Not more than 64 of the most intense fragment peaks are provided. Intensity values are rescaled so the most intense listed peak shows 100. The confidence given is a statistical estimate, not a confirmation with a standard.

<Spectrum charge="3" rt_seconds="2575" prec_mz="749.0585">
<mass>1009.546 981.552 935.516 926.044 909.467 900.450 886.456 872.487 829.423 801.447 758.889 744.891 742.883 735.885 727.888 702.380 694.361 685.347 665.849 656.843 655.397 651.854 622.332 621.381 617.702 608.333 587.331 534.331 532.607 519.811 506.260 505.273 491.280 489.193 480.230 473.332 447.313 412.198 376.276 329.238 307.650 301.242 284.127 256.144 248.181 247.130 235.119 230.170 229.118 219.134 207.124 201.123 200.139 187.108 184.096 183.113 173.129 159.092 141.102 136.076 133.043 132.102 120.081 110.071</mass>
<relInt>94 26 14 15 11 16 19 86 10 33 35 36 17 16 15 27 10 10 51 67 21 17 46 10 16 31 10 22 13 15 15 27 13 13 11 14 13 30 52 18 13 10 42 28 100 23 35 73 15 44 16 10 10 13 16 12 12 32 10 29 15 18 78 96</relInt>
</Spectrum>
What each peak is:
110.071 Imm-H
132.102 y1
133.043 Imm-C(cam)
159.092 Imm-W
187.108 internal VS
201.123 y2-H2O
207.124 internal HP-CO
219.134 y2
230.170 cleaved tag
235.119 internal HP
301.242 a1
329.238 b1
412.198 internal PWQ
505.273 b8(2+)
622.332 b10(2+)
656.843 b11-H2O(2+)
665.849 b11(2+)
702.380 b5
758.889 b12(2+)
801.447 b6
872.487 b7
900.450 b14(2+)
981.552 a8
1009.546 b8
Matches:
- [+229.1629]-VVGGC[+57.0215]VAHPHSWPWQVSL [almost certain, 99%]
Modified residues: a TMT 6/10/11-plex tag on the N-terminus and carbamidomethylation on C5
Intensity explained: 52%
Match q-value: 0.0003
From protein: Plasminogen (PLG, P00747)
Position in protein: 581-598
Termini: one end was not made by the enzyme

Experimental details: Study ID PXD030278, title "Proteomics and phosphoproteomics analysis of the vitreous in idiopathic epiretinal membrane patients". The biological material was derived from Homo sapiens. Recorded for this sample: material: vitreous humor. Digest: trypsin. MS instrument: Orbitrap Exploris 480 | fragmentation: HCD.